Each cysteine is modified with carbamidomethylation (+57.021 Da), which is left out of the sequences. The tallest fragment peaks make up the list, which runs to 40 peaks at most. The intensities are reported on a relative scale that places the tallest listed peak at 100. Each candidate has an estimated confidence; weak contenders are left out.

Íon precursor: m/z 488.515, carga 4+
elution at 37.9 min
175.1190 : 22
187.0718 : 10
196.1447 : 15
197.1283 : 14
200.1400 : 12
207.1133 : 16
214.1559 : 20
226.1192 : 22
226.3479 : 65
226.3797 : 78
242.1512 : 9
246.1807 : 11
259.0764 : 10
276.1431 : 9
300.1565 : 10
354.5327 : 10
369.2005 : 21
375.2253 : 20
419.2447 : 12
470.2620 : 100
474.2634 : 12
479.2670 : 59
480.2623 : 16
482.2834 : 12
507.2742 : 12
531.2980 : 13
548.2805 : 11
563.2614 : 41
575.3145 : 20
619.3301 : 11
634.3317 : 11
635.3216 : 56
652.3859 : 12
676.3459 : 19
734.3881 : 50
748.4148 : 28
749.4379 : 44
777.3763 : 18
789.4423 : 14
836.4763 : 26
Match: FSAVKDELPQSPGLIHGR - good, 90%
Matched intensity: 23% | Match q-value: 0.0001
Peaks accounted for:
175.1190	y1
369.2005	y3
482.2834	y4
652.3859	y6
749.4379	y7
375.2253	y7^2
836.4763	y8
531.2980	y10^2
354.5327	y10^3
777.3763	b7
474.2634	y9-17^2
207.1133	a2

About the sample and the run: Species of origin: Homo sapiens. Conditions of this sample: strain: MCF7; material: cells; extract: pan-14-3-3 immunoprecipitation. enzyme=trypsin. MS instrument: Orbitrap Exploris 480 | fragmentation: HCD.